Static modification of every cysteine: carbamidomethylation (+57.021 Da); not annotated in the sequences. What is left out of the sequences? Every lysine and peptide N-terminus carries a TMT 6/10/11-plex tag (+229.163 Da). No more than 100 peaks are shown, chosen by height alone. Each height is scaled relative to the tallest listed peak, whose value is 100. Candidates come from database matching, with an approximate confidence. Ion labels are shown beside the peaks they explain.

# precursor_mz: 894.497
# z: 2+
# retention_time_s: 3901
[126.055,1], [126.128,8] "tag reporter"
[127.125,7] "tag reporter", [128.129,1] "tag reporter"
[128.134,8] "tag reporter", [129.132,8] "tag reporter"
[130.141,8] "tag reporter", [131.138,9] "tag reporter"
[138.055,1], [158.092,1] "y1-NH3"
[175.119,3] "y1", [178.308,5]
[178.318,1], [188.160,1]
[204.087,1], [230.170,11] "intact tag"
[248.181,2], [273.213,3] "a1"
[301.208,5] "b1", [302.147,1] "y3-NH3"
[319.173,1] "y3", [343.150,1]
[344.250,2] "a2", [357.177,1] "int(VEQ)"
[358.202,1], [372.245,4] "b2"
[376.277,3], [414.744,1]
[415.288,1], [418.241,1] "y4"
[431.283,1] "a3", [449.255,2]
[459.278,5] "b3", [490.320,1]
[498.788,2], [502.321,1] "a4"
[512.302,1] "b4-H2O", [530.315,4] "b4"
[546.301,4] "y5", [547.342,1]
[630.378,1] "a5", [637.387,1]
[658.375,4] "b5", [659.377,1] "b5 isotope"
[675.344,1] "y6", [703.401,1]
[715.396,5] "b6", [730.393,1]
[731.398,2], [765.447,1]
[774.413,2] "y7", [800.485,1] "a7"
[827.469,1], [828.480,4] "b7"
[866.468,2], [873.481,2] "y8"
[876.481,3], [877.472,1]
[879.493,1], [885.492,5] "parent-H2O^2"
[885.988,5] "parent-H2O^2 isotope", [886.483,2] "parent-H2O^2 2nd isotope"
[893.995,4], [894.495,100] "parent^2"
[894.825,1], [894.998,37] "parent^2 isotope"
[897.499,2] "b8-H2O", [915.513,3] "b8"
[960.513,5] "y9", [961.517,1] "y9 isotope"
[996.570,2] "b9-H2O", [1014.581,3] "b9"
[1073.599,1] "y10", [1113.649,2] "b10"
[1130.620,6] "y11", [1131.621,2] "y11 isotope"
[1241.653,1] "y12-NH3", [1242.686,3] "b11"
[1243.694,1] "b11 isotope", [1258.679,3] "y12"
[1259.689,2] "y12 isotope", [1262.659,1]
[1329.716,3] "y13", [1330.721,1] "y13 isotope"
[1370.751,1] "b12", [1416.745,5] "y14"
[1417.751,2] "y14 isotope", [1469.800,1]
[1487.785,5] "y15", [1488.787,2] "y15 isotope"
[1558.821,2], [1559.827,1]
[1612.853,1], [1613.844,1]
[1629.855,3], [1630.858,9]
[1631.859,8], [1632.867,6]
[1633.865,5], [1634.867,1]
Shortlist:
- AASAQGISVVEQVSGR, probability 99%
PTMs: only the fixed ones
Chemical formula: C72[13C]4H131N22[15N]O26
Explained intensity: 80%
Bond coverage: 14 of 15
Measured neutral mass: 1786.979 Da
Specificity: one end was not made by the enzyme
Residues whose order the peaks leave open: S14-G15

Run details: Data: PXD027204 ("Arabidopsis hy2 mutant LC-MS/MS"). The biological source of the sample is Arabidopsis thaliana. The sample: strain: Col-4; material: seedlings; genotype: wild type; medium: half-strength Murashige and Skoog, 1% sucrose, agar; fraction: 5. The protease here was trypsin. For these measurements the instrument was Orbitrap Fusion Lumos and fragmentation was done by HCD.